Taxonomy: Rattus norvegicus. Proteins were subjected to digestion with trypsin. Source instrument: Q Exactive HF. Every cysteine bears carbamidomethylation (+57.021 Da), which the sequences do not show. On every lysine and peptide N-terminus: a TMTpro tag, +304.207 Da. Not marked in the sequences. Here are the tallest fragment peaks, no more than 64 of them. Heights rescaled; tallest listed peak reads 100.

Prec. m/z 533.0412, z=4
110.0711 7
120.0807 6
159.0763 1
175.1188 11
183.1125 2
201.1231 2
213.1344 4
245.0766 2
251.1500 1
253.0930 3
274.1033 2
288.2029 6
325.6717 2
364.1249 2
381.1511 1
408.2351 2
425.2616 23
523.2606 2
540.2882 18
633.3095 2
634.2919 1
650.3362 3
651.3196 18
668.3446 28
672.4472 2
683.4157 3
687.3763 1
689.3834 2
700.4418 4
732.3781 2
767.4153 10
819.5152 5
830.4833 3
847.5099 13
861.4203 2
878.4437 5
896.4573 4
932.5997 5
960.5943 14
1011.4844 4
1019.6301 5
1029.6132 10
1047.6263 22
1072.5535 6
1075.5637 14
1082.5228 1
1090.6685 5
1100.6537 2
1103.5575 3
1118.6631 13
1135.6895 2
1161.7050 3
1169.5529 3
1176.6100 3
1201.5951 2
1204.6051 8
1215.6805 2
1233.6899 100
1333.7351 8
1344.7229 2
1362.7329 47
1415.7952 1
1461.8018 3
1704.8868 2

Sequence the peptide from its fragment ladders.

Given a precursor m/z of 533.0412 and a charge of 4+, the neutral mass equals 2128.136 Da.

In the y series, reading runs from the C-terminus and begins at water plus a proton (19.018):
y1 175.1188: +156.1010 = R
y2 288.2029: +113.0841 = L/I
y3 425.2616: +137.0587 = H
y4 540.2882: +115.0266 = D
y5 668.3446: +128.0564 = Q
y6 767.4153: +99.0707 = V
y7 896.4573: +129.0420 = E
y8 1011.4844: +115.0271 = D
y9 1082.5228: +71.0384 = A
y10 1169.5529: +87.0301 = S
Subtract the last y ion from the whole peptide (MH+): 959.59 = a stretch of undetermined residues

b fragments, read from the N-terminus, starting with one proton (1.007):
b? 700.4418: +699.4345 = a stretch of undetermined residues
b? 847.5099: +147.0681 = F
b? 960.5943: +113.0844 = L/I
b? 1047.6263: +87.0320 = S
b? 1118.6631: +71.0368 = A
b? 1233.6899: +115.0268 = D
b? 1362.7329: +129.0430 = E
b? 1461.8018: +99.0689 = V
b? 1704.8868: +243.0850 = a gap consistent with D + Q, or E + N, or G + W
Taking water and the last b ion from MH+ leaves 406.25 = a stretch of undetermined residues

Together the steps give <699.4345>FLSADEVQDHLR, with each open stretch written as its mass. L is written for L/I.

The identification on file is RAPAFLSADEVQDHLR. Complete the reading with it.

699.4345: [TMTpro]-RAPA, 699.435 by calculation
Its calculated mass is 2128.135 Da, and the precursor gives 2128.136.

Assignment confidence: very high, 99%
Annotation: 110.0711 Imm-H, 120.0807 Imm-F, 159.0763 int SA, 175.1188 y1, 183.1125 int LS-H2O, 201.1231 int LS, 213.1344 y3++, 245.0766 int DE, 251.1500 int HL, 253.0930 int DH, 274.1033 int SAD, 288.2029 y2, 325.6717 y5-H2O++, 381.1511 int QDH, 408.2351 y3-NH3, 425.2616 y3, 523.2606 y4-NH3, 540.2882 y4, 633.3095 y11-NH3++, 650.3362 y5-H2O, 651.3196 y5-NH3, 668.3446 y5, 672.4472 a4, 683.4157 b4-NH3, 700.4418 b4, 767.4153 y6, 819.5152 a5, 830.4833 b5-NH3, 847.5099 b5, 878.4437 y7-H2O, 896.4573 y7, 932.5997 a6, 960.5943 b6, 1011.4844 y8, 1019.6301 a7, 1029.6132 b7-H2O, 1047.6263 b7, 1082.5228 y9, 1090.6685 a8, 1100.6537 b8-H2O, 1118.6631 b8, 1169.5529 y10, 1215.6805 b9-H2O, 1233.6899 b9, 1344.7229 b10-H2O, 1362.7329 b10, 1461.8018 b11, 1704.8868 b13